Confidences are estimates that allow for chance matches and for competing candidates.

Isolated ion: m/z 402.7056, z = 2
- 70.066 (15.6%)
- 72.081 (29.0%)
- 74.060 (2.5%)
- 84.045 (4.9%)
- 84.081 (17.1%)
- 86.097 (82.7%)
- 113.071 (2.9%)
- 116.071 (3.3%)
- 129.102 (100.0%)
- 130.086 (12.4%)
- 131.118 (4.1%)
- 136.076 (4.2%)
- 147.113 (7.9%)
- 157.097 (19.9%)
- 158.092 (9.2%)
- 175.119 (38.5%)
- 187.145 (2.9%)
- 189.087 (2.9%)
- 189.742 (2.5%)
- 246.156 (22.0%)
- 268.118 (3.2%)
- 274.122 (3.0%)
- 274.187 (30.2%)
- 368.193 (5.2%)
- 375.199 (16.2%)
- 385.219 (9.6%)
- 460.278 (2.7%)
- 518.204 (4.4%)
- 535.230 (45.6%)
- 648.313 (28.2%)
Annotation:
m/z 72.081: immonium V
m/z 84.045: immonium E-H2O
m/z 86.097: immonium L/I
m/z 129.102: a2+
m/z 157.097: b2+
m/z 158.092: y1-NH3+
m/z 175.119: y1+
m/z 246.156: y2+
m/z 268.118: y4++
m/z 274.122: LC[Carbamidomethyl] internal
m/z 375.199: y3+
m/z 518.204: y4-NH3+
m/z 535.230: y4+
m/z 648.313: y5+
Suggested sequence: GVLC[Carbamidomethyl]EAR (99%)
PTMs: carbamidomethylation on C4
Formula: C32H57N11O11S
Explained intensity: 76%
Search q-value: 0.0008
Protein: C-type lectin domain-containing protein (DPMN_142366, A0A9D4GEB7)
Position in protein: 259-265
Protein's organism: Dreissena polymorpha
Residues whose order the peaks leave open: G1-V2

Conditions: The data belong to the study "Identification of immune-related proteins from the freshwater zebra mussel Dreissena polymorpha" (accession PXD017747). The sample material stems from Dreissena polymorpha. Digestion protease: trypsin. Instrument = Q Exactive HF.